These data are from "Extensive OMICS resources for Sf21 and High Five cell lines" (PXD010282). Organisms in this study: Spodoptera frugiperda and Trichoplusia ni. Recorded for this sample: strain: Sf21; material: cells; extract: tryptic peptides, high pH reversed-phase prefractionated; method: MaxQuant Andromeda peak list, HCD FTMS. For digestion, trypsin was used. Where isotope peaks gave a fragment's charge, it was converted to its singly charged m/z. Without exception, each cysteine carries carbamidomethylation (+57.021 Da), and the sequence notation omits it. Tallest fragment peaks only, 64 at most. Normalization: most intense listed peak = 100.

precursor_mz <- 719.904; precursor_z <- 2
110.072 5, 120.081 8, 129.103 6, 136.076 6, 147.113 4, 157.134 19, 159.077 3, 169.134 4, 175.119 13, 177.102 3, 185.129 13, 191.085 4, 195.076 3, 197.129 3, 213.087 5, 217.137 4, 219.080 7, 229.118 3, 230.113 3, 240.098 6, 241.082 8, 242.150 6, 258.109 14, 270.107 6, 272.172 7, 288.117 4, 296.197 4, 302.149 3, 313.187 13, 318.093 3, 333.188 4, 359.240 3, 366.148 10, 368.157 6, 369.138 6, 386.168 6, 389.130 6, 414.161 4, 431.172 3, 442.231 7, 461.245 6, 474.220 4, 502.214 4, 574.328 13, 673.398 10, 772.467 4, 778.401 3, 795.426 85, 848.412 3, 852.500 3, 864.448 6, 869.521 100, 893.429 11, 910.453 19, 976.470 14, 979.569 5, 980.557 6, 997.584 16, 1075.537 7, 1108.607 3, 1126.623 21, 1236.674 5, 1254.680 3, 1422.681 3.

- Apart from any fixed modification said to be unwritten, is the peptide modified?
  No modifications to list.

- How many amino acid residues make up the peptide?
  Length: 13 residues.

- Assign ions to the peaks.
  157.134 = a2, 159.077 = int(AS), 169.134 = int(PV-CO), 175.119 = y1, 185.129 = b2, 197.129 = int(PV), 230.113 = int(QE-CO), 240.098 = int(QE-H2O), 242.150 = int(LQ), 258.109 = int(QE), 296.197 = int(PVV), 313.187 = b3, 333.188 = y3, 368.157 = int(QEQ-H2O), 386.168 = int(QEQ), 442.231 = b4, 461.245 = y4, 574.328 = y5, 673.398 = y6, 772.467 = y7, 852.500 = y8-NH3, 869.521 = y8, 979.569 = y9-H2O, 980.557 = y9-NH3, 997.584 = y9, 1108.607 = y10-H2O, 1126.623 = y10, 1236.674 = y11-H2O, 1254.680 = y11

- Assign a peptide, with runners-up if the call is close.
  ALQEQPVVLQASR, secure